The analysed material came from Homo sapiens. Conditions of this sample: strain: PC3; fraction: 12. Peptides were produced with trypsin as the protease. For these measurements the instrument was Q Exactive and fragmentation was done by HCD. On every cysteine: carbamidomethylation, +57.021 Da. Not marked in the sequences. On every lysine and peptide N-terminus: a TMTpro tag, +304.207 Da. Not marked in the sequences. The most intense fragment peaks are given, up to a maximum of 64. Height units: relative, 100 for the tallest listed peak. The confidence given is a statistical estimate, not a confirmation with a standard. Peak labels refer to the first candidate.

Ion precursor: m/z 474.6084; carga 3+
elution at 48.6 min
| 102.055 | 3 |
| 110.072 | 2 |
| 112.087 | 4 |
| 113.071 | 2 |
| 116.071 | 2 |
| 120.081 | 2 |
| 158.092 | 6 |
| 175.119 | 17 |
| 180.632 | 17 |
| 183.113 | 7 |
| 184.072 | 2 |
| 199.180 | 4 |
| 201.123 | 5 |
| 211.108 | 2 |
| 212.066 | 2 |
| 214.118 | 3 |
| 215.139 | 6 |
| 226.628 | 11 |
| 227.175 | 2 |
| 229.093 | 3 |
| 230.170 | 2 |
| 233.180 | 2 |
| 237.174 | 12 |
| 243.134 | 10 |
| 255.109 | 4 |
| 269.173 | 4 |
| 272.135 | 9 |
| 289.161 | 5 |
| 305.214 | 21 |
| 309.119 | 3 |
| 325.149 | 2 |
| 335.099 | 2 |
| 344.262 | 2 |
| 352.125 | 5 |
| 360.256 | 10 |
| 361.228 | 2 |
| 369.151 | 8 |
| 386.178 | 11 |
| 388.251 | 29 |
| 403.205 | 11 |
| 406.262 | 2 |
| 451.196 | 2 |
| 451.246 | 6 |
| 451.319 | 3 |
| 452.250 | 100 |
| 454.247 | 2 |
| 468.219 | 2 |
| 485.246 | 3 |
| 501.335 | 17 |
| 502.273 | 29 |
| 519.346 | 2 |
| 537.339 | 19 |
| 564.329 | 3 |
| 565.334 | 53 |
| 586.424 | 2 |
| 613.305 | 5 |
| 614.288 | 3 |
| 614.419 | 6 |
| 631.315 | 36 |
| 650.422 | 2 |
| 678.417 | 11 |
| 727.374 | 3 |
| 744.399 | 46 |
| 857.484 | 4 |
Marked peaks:
y1+ +R 175.119
y2+ +N 289.161
y3+ +N 403.205
y4+ +V 502.273
y5+ +E 631.315
y6+ +L 744.399
y7+ +L 857.484
b1+ +M[Oxidation] 452.250
b2+ +I 565.334
b3+ +L 678.417
y1-NH3+ 158.092
y2-NH3+ 272.135
y3-NH3+ 386.178
y4-NH3+ 485.246
y5-H2O+ 613.305
y5-NH3+ 614.288
y6-NH3+ 727.374
b2-CH4SO+ 501.335
b3-CH4SO+ 614.419
a2+ 537.339
a3+ 650.422
int IL-CO 199.180
int VN 214.118
int LE-CO 215.139
int IL 227.175
int NN 229.093
int LE 243.134
Imm-E 102.055
Imm-R-NH3 112.087
cleaved tag 305.214
Ranking: {"M[Oxidation]ILLEVNNR": "near certain, 99%"}
Modified residues: oxidation on M1 | Precursor error: +0.1 ppm | Matched intensity: 74% | Protein match: Actin-related protein 2/3 complex subunit 2 (ARPC2, O15144) | Residues: 1-9 | Species: Homo sapiens | Order taken from the database: none